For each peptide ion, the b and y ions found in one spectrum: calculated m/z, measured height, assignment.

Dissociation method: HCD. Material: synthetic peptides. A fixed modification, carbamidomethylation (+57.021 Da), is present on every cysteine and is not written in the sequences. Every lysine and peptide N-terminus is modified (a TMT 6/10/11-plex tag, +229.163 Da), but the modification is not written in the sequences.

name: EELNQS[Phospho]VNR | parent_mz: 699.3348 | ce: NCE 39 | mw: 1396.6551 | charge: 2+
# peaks
175.119=1.000 y1+
289.162=0.230 y2+
359.213=0.620 b1+
388.230=0.220 y3+
488.255=0.880 b2+
601.339=0.450 b3+
715.382=0.720 b4+
843.441=0.300 b5+

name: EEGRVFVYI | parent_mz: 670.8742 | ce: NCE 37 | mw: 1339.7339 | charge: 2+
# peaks
132.102=0.141 y1+
295.165=0.906 y2+
351.193=0.859 b4++
359.213=0.422 b1+
400.727=0.188 b5++
474.261=0.812 b6++
488.255=0.406 b2+
523.795=1.000 b7++
545.277=0.109 b3+
605.327=0.844 b8++
701.378=0.047 b4+
796.472=0.047 y6+
853.493=0.516 y7+
947.515=0.125 b6+
982.536=0.359 y8+
1046.583=0.141 b7+

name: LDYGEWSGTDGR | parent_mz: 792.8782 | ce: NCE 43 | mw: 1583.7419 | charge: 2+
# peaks
175.119=0.170 y1+
232.140=1.000 y2+
343.254=0.150 b1+
347.167=0.030 y3+
448.215=0.020 y4+
458.281=0.460 b2+
505.237=0.040 y5+
592.269=0.040 y6+
621.345=0.070 b3+
678.366=0.130 b4+
778.348=0.060 y7+
807.409=0.210 b5+
964.412=0.030 y9+
993.488=0.030 b6+
1080.520=0.010 b7+
1127.475=0.090 y10+
1242.502=0.020 y11+

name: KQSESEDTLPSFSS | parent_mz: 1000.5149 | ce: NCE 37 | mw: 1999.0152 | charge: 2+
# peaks
193.082=0.070 y2+
340.150=0.040 y3+
427.182=0.010 y4+
524.235=0.130 y5+
587.428=0.100 b1+
631.835=1.000 b7++
682.359=0.430 b8++
715.487=0.050 b2+
738.901=0.130 b9++
787.427=0.010 b10++
802.519=0.020 b3+
931.561=0.050 b4+
1018.593=0.020 b5+
1147.636=0.020 b6+
1262.663=0.170 b7+
1363.711=0.080 b8+
1476.795=0.030 b9+

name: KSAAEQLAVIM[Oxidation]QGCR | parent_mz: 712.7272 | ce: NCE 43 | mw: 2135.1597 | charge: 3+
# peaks
168.078=0.010 y2++
175.119=0.270 y1+
294.218=0.060 b1++
335.150=0.040 y2+
337.734=0.140 b2++
373.252=0.310 b3++
392.171=0.090 y3+
408.771=0.280 b4++
473.292=0.660 b5++
520.230=0.120 y4+
537.321=1.000 b6++
587.428=0.080 b1+
593.863=0.320 b7++
629.382=0.190 b8++
667.265=0.020 y5+
674.460=0.030 b2+
678.916=0.040 b9++
745.497=0.050 b3+
879.418=0.010 y7+
945.577=0.100 b5+
1073.635=0.060 b6+
1186.720=0.010 b7+